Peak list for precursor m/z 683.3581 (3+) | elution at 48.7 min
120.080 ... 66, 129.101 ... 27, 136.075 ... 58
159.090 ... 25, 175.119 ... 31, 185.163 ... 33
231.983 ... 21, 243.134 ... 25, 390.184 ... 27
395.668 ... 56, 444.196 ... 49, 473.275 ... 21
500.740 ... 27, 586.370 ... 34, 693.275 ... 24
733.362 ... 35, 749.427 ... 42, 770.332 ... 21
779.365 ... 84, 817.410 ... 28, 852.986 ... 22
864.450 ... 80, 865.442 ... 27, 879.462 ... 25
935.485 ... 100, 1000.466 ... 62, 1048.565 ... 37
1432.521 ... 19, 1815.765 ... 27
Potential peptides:
1. YRDEEPPLIADYIQAVR: fairly confident, 90%
Calculated mass: 2047.0375 Da
Precursor error: +7.3 ppm
Bond coverage: 10 of 16
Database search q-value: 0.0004
Measured neutral mass: 2047.052 Da
Residues whose order the peaks leave open: Y1-E5, Q14-V16
Peaks accounted for: immonium Y at 136.075; y1 at 175.119; b6(2+) at 395.668; b7(2+) at 444.196; y4 at 473.275; b8(2+) at 500.740; y5 at 586.370; b5 at 693.275; y6 at 749.427; b13-H2O(2+) at 779.365; y7 at 864.450; y8 at 935.485; b8 at 1000.466; y9 at 1048.565

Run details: The proteins had been digested by trypsin. Data were collected with HCD fragmentation on Orbitrap Exploris 480.